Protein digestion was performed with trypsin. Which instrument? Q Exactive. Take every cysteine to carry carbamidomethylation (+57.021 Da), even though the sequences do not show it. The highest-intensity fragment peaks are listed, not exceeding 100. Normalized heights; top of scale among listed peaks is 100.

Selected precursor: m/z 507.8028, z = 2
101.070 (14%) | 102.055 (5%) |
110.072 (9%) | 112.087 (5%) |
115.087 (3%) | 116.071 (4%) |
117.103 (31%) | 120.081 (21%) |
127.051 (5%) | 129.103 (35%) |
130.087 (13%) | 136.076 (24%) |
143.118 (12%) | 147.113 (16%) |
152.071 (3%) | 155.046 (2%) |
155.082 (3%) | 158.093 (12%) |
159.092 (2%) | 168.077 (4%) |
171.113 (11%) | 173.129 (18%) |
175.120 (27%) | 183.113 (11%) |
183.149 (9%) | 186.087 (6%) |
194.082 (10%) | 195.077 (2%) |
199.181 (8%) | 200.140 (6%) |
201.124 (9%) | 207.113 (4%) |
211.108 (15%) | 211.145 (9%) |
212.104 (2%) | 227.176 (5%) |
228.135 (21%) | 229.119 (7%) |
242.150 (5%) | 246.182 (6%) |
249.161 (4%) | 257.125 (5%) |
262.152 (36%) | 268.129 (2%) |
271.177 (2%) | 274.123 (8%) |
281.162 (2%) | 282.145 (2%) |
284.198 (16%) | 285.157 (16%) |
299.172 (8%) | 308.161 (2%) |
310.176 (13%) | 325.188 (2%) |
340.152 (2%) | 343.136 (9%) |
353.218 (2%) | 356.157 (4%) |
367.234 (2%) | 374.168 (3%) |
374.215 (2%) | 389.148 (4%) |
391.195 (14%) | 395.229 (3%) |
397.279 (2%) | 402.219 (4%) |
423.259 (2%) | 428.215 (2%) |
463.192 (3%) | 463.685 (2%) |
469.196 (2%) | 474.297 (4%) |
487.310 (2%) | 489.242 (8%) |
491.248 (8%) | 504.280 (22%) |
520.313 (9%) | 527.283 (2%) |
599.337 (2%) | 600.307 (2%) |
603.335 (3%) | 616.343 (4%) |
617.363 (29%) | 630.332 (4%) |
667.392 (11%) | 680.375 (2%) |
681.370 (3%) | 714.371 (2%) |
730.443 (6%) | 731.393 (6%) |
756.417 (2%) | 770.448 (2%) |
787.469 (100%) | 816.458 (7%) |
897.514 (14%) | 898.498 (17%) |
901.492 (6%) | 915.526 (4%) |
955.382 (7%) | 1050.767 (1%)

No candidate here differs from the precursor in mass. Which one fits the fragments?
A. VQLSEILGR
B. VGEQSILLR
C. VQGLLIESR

Option C.

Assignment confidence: almost certain, 99%
Peak assignments: 101.070 is immonium Q; 102.055 is immonium E; 112.087 is immonium R-NH3; 158.093 is y1-NH3; 175.120 is y1; 200.140 is a2; 211.108 is b2-NH3; 228.135 is b2; 262.152 is y2; 268.129 is b3-NH3; 284.198 is internal-GLL; 285.157 is b3; 299.172 is internal-QGL; 374.168 is y3-NH3; 391.195 is y3; 397.279 is internal-GLLI; 504.280 is y4; 617.363 is y5; 730.443 is y6; 770.448 is y7-NH3; 787.469 is y7; 897.514 is y8-H2O; 898.498 is y8-NH3; 915.526 is y8